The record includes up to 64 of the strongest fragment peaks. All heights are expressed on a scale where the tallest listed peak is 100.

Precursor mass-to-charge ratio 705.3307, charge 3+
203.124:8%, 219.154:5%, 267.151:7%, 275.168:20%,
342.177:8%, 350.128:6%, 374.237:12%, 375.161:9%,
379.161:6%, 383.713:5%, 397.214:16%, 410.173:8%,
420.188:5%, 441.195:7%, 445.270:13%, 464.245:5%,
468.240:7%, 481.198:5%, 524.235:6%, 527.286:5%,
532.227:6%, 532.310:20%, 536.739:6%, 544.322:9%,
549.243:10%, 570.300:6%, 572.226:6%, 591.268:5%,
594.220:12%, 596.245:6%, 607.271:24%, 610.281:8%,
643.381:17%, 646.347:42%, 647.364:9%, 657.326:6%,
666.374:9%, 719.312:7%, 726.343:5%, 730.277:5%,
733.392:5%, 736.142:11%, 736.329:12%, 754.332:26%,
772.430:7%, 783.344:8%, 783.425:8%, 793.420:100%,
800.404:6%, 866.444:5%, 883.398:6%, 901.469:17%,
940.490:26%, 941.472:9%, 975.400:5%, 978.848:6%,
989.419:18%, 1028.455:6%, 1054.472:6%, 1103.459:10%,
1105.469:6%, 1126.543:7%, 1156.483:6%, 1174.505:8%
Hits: {"FSGSLDFFSDAFFNSAVQK": 0.99}
Monoisotopic mass: 2112.9793 Da
Precursor error: -4.3 ppm
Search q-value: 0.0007
Observed mass: 2112.970 Da
Termini: one end was not made by the enzyme
Stretches of unproven order: F1-S4, L5-D6, F8-S9, Q18-K19
Identified fragments:
ion	m/z
y2	275.168
y3	374.237
b4	379.161
y7++	397.214
FNSA internal	420.188
y4	445.270
y5	532.310
b6	607.271
y6	646.347
a7	726.343
b7-H2O	736.329
b7	754.332
y7	793.420
b8-H2O	883.398
y8	940.490
b10	1103.459
y10	1126.543
b11-H2O	1156.483
b11	1174.505

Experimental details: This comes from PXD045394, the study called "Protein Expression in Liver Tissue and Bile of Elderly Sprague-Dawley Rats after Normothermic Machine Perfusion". Source organism: Rattus norvegicus. Experimental condition: strain: Sprague-Dawley; material: liver tissue. Digestion: trypsin. MS/MS acquired on impact II.